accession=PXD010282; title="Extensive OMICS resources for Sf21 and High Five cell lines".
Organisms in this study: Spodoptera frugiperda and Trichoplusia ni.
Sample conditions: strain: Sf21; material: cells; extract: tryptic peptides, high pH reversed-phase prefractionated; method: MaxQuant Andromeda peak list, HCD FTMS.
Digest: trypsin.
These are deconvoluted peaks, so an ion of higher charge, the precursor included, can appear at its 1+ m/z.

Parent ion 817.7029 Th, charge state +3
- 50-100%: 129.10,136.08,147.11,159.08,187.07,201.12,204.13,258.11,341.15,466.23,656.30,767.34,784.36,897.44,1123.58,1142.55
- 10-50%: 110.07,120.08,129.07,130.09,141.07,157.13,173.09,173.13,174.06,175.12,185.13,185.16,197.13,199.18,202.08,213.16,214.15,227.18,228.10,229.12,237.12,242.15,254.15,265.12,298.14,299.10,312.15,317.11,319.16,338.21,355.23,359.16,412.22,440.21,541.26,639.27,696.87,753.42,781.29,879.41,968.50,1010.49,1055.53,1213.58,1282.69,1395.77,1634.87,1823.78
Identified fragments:
immonium F: 120.08
y(1)-H2O+: 129.10
y(1)-NH3+: 130.09
immonium Y: 136.08
y(1)+: 147.11
AI-CO internal: 157.13
a(2)+: 159.08
AT internal: 173.09
TV-CO internal: 173.13
AI internal: 185.13
b(2)+: 187.07
TV internal: 201.12
SN internal: 202.08
y(2)+: 204.13
IQ-CO internal: 214.15
TY-CO internal: 237.12
IQ internal: 242.15
b(3)+: 258.11
TY internal: 265.12
DSN-H2O internal: 299.10
DSN internal: 317.11
y(3)+: 319.16
b(4)-H2O+: 341.15
b(4)+: 359.16
b(5)-H2O+: 440.21
y(4)+: 466.23
b(6)-H2O+: 541.26
y(5)+: 656.30
y(6)-NH3+: 767.34
y(6)+: 784.36
y(7)+: 897.44
y(10)+: 1142.55
y(11)+: 1213.58
Suggested sequence: GEATVTYEDSNAASSAIQW(kyn)FDGK
Est. probability: 0.90
Modified residues: oxidation to kynurenine on W19
Elemental formula: C105H155N27O41
Calculated monoisotopic mass: 2450.0874 Da
Matched intensity: 67%
Backbone bonds with an ion: 12 of 22